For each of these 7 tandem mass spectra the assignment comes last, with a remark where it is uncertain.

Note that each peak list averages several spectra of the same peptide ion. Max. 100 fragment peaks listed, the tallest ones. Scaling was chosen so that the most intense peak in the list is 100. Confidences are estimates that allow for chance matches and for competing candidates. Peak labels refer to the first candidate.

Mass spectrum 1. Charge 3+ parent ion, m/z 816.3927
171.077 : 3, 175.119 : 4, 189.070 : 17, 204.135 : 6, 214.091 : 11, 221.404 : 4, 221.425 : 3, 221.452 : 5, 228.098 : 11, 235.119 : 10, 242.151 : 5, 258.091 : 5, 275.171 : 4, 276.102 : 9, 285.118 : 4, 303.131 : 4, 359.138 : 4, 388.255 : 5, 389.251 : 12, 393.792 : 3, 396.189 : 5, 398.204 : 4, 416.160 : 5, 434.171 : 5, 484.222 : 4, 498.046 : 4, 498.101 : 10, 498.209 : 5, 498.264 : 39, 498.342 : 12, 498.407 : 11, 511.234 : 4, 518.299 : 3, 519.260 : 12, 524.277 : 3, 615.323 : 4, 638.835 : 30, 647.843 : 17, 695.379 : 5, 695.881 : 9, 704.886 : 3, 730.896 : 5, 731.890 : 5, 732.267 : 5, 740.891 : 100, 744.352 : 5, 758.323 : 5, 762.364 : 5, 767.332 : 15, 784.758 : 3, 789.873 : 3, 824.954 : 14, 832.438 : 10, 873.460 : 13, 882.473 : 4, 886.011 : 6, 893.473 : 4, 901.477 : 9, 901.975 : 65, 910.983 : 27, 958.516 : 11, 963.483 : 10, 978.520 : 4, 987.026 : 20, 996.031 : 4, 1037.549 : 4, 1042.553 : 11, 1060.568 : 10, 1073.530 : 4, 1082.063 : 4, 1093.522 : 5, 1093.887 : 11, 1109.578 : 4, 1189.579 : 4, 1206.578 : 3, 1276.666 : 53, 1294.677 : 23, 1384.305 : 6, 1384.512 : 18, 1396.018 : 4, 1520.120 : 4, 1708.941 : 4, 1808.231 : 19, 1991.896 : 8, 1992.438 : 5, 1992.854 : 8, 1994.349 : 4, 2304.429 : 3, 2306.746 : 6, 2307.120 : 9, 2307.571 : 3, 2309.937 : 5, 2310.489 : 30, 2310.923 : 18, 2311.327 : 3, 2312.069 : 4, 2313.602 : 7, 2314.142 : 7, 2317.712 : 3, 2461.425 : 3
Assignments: y1 +R = 175.119, y3 +TL = 389.251, y6 +EED = 762.364, y9 +GKL = 1060.568, y11 +PH = 1294.677, y11++ = 647.843, y15++ = 824.954, y16++ +N(+0.98) = 882.473, y17++ +G = 910.983, y19++ +GI = 996.031, b2 +MG = 189.070, b3 +S = 276.102, y6-H2O = 744.352, y9-H2O = 1042.553, y11-H2O = 1276.666, y11-H2O++ = 638.835, y12-H2O++ = 695.379, y13-H2O++ = 730.896, y16-H2O++ = 873.460, y17-H2O++ = 901.975, y18-H2O++ = 958.516, y19-H2O++ = 987.026, y20-H3PO4++ = 1037.549, y22-H3PO4++ = 1109.578, b3-H2O = 258.091, b4-H3PO4 = 359.138, b5-H3PO4 = 416.160, int. PH = 235.119, int. GIA = 242.151
Top hit: MGST(+79.97)GIGN(+0.98)GIAIPHGKLEEDTLR
Certainty: 90%
Alternative assignments: MGSTGIGN(+0.98)GIAIPHGKLEEDT(+79.97)LR, 5%
Positional isomers that this scan does not fully resolve.
Modified residues: phosphorylation on T4 and deamidation on N8; Bond coverage: 11 of 22; Species: Escherichia coli

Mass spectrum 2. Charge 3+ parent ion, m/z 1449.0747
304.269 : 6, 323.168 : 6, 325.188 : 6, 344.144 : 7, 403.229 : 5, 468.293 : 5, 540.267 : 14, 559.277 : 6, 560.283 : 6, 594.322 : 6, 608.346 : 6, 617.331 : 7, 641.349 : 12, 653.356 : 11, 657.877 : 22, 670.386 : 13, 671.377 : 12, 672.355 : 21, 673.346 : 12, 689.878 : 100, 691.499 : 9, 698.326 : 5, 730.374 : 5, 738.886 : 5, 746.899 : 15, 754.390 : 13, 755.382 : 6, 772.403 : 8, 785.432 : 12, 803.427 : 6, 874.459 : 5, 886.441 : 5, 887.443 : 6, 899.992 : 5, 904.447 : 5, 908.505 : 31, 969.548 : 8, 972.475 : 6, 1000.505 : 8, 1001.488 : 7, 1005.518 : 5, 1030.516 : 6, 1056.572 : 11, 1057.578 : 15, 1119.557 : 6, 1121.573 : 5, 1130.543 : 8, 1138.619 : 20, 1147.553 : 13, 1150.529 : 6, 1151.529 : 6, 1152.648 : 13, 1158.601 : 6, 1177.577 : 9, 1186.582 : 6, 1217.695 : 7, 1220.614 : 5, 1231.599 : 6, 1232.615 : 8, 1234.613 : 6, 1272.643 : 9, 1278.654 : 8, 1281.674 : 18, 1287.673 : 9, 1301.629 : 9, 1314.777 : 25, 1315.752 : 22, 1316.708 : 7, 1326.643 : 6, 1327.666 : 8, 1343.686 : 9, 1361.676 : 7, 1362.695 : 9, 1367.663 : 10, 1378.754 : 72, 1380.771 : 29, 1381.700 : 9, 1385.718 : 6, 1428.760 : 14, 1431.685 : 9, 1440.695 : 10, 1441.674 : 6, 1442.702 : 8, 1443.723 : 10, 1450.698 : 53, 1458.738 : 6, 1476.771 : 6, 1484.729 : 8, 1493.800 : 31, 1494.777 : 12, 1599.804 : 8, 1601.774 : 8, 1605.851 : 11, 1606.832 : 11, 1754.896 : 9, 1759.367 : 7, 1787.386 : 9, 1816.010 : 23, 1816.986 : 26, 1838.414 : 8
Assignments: y4 = 468.293, y6 +GM(+15.99) = 672.355, y7 +L = 785.432, y9 +AI = 969.548, y10 +S = 1056.572, y12 +PQ = 1281.674, y12++ = 641.349, y13 +P = 1378.754, y13++ = 689.878, y14++ +N = 746.899, y15 +I = 1605.851, y15++ = 803.427, y17 +PI = 1816.010, y17++ = 908.505, y25++ = 1327.666, y31++ = 1599.804, y35++ = 1787.386, b6 = 671.377, b7 +T = 772.403, b9 +GG = 886.441, b10 +N = 1000.505, b11 +F = 1147.553, b13 +TI = 1361.676, y6-CH4SO = 608.346, y12-CH4SO = 1217.695, y13-CH4SO++ = 657.877, y17-NH3++ = 899.992, b5-H2O = 540.267, b6-H2O = 653.356, b7-H2O = 754.390, b11-NH3 = 1130.543, b12-NH3 = 1231.599, b13-H2O = 1343.686, a11 = 1119.557, int. PPQ = 323.168, int. INP = 325.188, int. VED = 344.144, int. PPQSAI = 594.322, b7-H2O isotope = 755.382, b12-NH3 isotope = 1232.615, b13 isotope = 1362.695, y15 isotope = 1606.832, y17 isotope = 1816.986
Top hit: LTVEDLTGGNFTITN(+0.98)GGVFGSLM(+15.99)STPIINPPQSAILGM(+15.99)HAIK
Certainty: 75%
Alternative assignments: LTVEDLTGGNFTITNGGVFGSLM(+15.99)STPIIN(+0.98)PPQSAILGM(+15.99)HAIK, 15%
Positional isomers that this scan does not fully resolve.
Species: Escherichia coli

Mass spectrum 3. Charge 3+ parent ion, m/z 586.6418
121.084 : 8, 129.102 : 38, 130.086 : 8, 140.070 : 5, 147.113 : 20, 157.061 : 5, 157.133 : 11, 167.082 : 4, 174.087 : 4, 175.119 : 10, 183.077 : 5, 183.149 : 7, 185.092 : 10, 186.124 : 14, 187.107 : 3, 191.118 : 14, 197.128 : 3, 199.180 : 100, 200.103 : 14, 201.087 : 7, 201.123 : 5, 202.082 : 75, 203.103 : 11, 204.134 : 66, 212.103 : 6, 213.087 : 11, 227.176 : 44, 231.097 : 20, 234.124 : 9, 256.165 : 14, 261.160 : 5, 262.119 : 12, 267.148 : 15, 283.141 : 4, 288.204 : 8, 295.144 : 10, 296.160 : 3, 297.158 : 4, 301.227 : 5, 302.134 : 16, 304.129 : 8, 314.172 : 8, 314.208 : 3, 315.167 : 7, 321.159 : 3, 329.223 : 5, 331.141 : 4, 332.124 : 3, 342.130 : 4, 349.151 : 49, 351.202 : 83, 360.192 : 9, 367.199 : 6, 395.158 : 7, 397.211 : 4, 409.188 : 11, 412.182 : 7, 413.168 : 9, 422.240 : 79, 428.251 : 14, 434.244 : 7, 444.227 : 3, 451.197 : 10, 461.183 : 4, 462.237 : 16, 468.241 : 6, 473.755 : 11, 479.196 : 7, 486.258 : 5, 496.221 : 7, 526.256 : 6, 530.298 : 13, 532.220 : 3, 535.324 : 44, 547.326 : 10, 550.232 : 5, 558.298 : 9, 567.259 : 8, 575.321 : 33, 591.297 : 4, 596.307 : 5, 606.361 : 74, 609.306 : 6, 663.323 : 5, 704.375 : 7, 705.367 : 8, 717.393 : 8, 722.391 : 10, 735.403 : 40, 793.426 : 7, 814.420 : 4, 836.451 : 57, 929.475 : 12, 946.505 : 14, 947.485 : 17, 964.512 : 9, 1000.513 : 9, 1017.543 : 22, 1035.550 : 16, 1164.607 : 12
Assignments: y1 +K = 147.113, y2 +G = 204.134, y3 +F = 351.202, y4 +A = 422.240, y5 +L = 535.324, y6 +A = 606.361, y7 +E = 735.403, y8 +T = 836.451, y9 +Q = 964.512, y10 +A = 1035.550, b2 +LL = 227.176, b3 +S = 314.208, y1-H2O = 129.102, y1-NH3 = 130.086, y2-H2O = 186.124, y2-NH3 = 187.107, y7-H2O = 717.393, y9-H2O = 946.505, y9-NH3 = 947.485, y9-H2O++ = 473.755, y10-H2O = 1017.543, y11-H2O = 1164.607, b5-H2O = 558.298, b6-H2O = 705.367, a2 = 199.180, int. EA-H2O = 183.077, int. AQ = 200.103, int. EA = 201.087, int. LS = 201.123, int. TE-CO = 203.103, int. TE-H2O = 213.087, int. TE = 231.097, int. ALA = 256.165, int. FF-CO = 267.148, int. FF = 295.144, int. EAL-H2O = 296.160, int. TEA = 302.134, int. EAL = 314.172
Top hit: LLSN(+0.98)FFAQTEALAFGK
Certainty: 99%
Alternative assignments: none
Modified residues: deamidation on N4; Bond coverage: 12 of 15; Species: Escherichia coli

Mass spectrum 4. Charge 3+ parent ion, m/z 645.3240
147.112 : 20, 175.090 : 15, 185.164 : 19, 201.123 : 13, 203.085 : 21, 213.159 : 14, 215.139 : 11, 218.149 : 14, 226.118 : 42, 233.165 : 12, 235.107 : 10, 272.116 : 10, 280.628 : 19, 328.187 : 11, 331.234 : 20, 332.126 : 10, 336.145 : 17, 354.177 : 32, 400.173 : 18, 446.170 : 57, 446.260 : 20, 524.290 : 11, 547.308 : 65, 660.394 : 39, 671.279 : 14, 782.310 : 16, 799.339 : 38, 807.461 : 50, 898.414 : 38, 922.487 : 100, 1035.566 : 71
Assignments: y1 +K = 147.112, y2 +A = 218.149, y3 +L = 331.234, y4 +D = 446.260, y5 +T = 547.308, y6 +L = 660.394, y7 +F = 807.461, y8 +D = 922.487, y9 +L = 1035.566, b2 +MA = 203.085, b3 +E = 332.126, y2-NH3 = 201.123, b7-H2O = 782.310, a2 = 175.090, int. VL-CO = 185.164, int. VL = 213.159, int. LT = 215.139, int. PQ = 226.118, int. VLD = 328.187, int. PQQ = 354.177
Top hit: MAEN(+0.98)PQQVLDFLTDLAK
Certainty: 95%
Alternative assignments: none
Modified residues: deamidation on N4; Bond coverage: 11 of 16; Species: Escherichia coli

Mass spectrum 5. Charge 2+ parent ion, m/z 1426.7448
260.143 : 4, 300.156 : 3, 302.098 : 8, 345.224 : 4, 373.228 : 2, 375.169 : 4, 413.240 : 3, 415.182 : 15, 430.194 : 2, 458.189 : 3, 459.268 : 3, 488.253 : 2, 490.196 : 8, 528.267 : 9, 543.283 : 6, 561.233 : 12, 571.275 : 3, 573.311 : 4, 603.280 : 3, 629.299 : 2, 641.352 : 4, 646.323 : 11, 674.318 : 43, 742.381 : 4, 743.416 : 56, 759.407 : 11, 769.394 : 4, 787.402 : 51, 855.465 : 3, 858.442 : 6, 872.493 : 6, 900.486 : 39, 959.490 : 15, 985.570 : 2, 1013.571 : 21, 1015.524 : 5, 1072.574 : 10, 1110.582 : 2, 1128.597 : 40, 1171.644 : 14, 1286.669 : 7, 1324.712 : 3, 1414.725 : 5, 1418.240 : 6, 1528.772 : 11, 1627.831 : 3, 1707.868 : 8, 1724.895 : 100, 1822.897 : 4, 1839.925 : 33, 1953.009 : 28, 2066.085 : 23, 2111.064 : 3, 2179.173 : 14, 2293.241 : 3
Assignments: y3 +GIR = 345.224, y4 +N = 459.268, y5 +N = 573.311, y7 +GL = 743.416, y8 +D = 858.442, y9 +T = 959.490, y10 +I = 1072.574, y11 +V = 1171.644, y12 +D = 1286.669, y13 +Q = 1414.725, y14 +N = 1528.772, y15 +V = 1627.831, y16 +P = 1724.895, y17 +D = 1839.925, y18 +L = 1953.009, y19 +I = 2066.085, y20 +I = 2179.173, b2 +MK = 260.143, b3 +D = 375.169, b4 +D = 490.196, b5 +A = 561.233, b6 +I = 674.318, b7 +I = 787.402, b8 +I = 900.486, b9 +L = 1013.571, b10 +D = 1128.597, b12 +PV = 1324.712, y16-NH3 = 1707.868, y17-NH3 = 1822.897, b7-H2O = 769.394, b10-H2O = 1110.582, a6 = 646.323, a7 = 759.407, a8 = 872.493, a9 = 985.570, precursor-NH3++ = 1418.240, int. DAI = 300.156, int. DDA = 302.098, int. DAII = 413.240, int. DDAI = 415.182, int. KDDA = 430.194
Top hit: MKDDAIIILDPVNQDVITDGLNNGIR
Certainty: 99%
Alternative assignments: none
Modified residues: none; Bond coverage: 21 of 25; Species: Escherichia coli

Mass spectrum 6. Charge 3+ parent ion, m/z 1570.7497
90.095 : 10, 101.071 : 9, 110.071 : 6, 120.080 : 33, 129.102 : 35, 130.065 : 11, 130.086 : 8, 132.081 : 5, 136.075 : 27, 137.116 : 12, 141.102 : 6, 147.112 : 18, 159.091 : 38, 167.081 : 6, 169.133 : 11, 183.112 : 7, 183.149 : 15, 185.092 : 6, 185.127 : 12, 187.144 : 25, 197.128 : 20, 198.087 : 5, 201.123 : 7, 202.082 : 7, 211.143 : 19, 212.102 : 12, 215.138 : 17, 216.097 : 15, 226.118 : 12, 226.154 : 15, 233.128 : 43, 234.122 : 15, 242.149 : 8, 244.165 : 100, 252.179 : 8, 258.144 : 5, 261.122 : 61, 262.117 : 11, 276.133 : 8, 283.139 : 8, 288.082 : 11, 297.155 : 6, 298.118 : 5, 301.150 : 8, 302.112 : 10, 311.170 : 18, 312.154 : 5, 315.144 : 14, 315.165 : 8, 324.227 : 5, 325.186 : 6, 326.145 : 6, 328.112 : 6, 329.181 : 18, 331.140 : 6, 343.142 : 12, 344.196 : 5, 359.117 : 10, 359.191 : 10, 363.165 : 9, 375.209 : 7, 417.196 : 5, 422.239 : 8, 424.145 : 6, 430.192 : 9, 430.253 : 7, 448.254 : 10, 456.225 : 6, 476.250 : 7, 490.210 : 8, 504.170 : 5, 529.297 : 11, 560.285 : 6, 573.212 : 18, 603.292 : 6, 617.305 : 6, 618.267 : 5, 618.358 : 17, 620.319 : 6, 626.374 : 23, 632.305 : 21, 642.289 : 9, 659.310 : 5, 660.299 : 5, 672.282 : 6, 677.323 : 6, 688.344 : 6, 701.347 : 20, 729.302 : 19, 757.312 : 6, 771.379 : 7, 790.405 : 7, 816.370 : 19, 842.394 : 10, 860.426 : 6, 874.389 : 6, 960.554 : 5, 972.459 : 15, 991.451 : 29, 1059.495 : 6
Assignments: y1 +K = 147.112, y2 +P = 244.165, y3 +D = 359.191, y5 +AV = 529.297, y7 +GD = 701.347, y8 +N(+0.98) = 816.370, y10 +GV = 972.459, b2 +LT = 215.138, b3 +N = 329.181, b4 +F = 476.250, b6 +SN = 677.323, b7 +L = 790.405, y1-H2O = 129.102, y1-NH3 = 130.086, y2-H2O = 226.154, b2-H2O = 197.128, b3-H2O = 311.170, b3-NH3 = 312.154, b6-H2O = 659.310, b6-NH3 = 660.299, a2 = 187.144, a4 = 448.254, int. AIG = 242.149, int. N(+0.98)GD = 288.082, int. SNL-H2O = 297.155, int. GATA = 301.150, int. WGA = 315.144, int. SNL = 315.165, int. PNN = 326.145, int. DPD = 328.112, int. N(+0.98)GDA = 359.117, int. TNF = 363.165, int. SNLD = 430.192, int. PYIW = 560.285, int. PYIWG = 617.305, int. PYIWGA = 688.344, immonium F = 120.080, immonium Y = 136.075, immonium W = 159.091
Top hit: LTNFSNLDPDMLNKPFDPNNDYSIPYIWGATAIGVN(+0.98)GDAVDPK
Certainty: 90%
Alternative assignments: none
Modified residues: deamidation on N36; Bond coverage: 12 of 42; Species: Escherichia coli

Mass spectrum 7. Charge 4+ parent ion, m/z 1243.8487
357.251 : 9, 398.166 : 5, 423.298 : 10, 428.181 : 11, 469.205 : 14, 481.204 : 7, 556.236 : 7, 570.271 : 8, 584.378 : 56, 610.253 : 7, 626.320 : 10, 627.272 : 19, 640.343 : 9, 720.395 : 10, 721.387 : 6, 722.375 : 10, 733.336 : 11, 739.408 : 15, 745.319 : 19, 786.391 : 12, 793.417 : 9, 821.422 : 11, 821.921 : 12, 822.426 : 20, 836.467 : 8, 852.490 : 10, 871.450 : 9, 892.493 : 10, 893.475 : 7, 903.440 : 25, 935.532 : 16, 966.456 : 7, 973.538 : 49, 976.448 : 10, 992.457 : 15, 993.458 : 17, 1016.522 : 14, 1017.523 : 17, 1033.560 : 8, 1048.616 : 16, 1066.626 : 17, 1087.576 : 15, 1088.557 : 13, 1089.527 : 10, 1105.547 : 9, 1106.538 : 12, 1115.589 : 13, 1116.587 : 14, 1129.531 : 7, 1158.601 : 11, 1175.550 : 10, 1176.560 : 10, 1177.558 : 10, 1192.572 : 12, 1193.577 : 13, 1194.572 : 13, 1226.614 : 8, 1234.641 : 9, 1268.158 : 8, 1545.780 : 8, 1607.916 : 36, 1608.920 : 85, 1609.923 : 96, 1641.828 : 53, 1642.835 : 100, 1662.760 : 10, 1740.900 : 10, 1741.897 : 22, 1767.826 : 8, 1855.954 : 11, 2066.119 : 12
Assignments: y3 +LPK = 357.251, y6 +DTF = 720.395, y9 +PGV = 973.538, y10 +N = 1087.576, y11 +A = 1158.601, y16 = 1767.826, y42++++ = 1176.560, b6 = 640.343, b7 +V = 739.408, b8 +I = 852.490, b10 +TI = 1066.626, y15-H2O = 1662.760, b7-NH3 = 722.375, b9-H2O = 935.532, b10-H2O = 1048.616, y6 isotope = 721.387
Top hit: LVGQNQVITIPEGNTQPLEYFAAEYQMGLSN(+0.98)MM(+15.99)EANPGVDTFLPK
Certainty: 40%
Alternative assignments: LVGQNQVITIPEGN(+0.98)TQPLEYFAAEYQMGLSNMM(+15.99)EANPGVDTFLPK, 10%; other, 50%
Positional isomers that this scan does not fully resolve.

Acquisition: The sample was obtained from Escherichia coli. Fragmentation type: HCD.